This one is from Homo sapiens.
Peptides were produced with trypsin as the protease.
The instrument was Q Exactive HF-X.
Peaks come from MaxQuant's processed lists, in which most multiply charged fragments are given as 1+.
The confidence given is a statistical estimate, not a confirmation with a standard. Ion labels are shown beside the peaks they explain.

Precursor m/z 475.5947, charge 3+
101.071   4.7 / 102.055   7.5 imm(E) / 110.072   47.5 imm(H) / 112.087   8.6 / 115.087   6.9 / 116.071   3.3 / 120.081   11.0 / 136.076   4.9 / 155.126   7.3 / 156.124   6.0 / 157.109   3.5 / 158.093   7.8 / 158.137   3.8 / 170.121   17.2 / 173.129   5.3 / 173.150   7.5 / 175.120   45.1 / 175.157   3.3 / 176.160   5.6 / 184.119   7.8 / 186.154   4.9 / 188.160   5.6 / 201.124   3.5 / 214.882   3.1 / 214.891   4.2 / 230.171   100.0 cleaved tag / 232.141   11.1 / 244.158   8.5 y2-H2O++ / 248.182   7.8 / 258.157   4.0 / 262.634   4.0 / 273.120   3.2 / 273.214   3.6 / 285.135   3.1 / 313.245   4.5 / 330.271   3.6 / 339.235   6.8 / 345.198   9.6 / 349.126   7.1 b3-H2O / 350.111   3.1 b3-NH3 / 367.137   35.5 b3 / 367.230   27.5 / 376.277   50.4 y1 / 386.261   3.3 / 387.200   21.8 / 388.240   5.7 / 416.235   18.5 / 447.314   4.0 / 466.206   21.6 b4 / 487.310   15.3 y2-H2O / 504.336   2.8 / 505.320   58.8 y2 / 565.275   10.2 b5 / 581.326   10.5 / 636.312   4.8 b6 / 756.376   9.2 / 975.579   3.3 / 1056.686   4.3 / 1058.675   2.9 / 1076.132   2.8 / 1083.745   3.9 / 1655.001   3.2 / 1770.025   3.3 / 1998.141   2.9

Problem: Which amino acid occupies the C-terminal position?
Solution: The residue is lysine (K).

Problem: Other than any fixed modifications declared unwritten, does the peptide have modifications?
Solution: Yes, this peptide carries a TMT 6/10/11-plex tag on K12.

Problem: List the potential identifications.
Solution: DNHVVAAGGVEK[TMT6plex]
Posterior probability: 0.99